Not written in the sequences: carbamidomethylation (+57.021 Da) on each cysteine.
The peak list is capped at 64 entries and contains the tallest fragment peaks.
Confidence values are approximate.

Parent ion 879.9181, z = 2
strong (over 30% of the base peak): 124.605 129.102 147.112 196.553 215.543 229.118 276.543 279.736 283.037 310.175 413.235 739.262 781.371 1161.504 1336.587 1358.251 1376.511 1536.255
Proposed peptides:
#1 VEQLQNHENEDIYK (0.90)
Mods: none
Elemental formula: C75H115N21O28
Monoisotopic mass: 1757.8220 Da
Explained intensity: 38%
From protein: Importin subunit alpha (KPNA4, A0A671V1C9)
Organism: Sparus aurata
Precursor neutral mass: 1757.822 Da
Peak labels:
m/z 129.102: y1-H2O+
m/z 147.112: y1+
m/z 229.118: b2+
m/z 310.175: y2+
m/z 781.371: y6+
m/z 1161.504: y9+

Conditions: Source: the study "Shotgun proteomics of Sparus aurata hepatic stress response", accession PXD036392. Sample from Sparus aurata. Sample conditions: material: liver; trial: overcrowding; time: 54 days. Proteolytic enzyme: trypsin. Note that the instrument was Q Exactive.